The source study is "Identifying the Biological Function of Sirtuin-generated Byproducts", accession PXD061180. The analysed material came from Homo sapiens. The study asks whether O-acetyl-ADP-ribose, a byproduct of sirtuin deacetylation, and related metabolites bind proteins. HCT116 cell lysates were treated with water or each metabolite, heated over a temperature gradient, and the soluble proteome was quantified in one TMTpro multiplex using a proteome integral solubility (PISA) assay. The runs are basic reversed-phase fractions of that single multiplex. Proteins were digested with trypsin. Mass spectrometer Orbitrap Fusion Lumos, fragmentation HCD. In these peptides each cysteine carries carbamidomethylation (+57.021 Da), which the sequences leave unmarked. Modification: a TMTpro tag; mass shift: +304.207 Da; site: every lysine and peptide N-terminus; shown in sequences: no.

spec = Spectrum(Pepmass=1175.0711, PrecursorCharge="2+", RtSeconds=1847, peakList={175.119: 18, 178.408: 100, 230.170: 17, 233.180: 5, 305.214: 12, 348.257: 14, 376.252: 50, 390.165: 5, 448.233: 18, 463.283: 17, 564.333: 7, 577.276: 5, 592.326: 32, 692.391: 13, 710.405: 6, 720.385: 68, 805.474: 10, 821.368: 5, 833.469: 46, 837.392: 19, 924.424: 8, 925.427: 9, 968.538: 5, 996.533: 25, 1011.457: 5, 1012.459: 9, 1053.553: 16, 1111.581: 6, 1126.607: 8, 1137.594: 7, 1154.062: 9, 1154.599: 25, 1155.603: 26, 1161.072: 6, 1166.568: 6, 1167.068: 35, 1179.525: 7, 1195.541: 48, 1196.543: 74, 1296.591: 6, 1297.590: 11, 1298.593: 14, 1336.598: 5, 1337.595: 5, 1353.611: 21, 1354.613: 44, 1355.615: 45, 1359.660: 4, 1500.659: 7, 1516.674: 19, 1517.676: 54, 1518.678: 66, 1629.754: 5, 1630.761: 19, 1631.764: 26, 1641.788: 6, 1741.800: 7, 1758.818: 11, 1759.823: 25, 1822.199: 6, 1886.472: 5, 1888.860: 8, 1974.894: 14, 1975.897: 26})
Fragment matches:
* 175.119 = y1
* 448.233 = y3
* 577.276 = y4
* 837.392 = y6
* 924.424 = y7
* 1011.457 = y8
* 1195.541 = y10
* 1296.591 = y11
* 1353.611 = y12
* 1516.674 = y13
* 1629.754 = y14
* 376.252 = b1
* 463.283 = b2
* 592.326 = b3
* 720.385 = b4
* 833.469 = b5
* 996.533 = b6
* 1053.553 = b7
* 1154.599 = b8
* 348.257 = a1
* 564.333 = a3
* 692.391 = a4
* 805.474 = a5
* 968.538 = a6
* 1126.607 = a8
* 1166.568 = precursor-NH3^2
* 390.165 = int. PYE
* 305.214 = whole tag
* 925.427 = y7+i
* 1155.603 = b8+i
Leading candidate: ASEQIYGTPSSSPYECLR (prob. 0.99)
Theoretical neutral mass: 2348.1279 Da; Matched intensity: 45%; Bond coverage: 14 of 17; Organism: Homo sapiens; Precursor neutral mass: 2348.128 Da; Residues whose order the peaks leave open: P9-S10, P13-Y14, C16-L17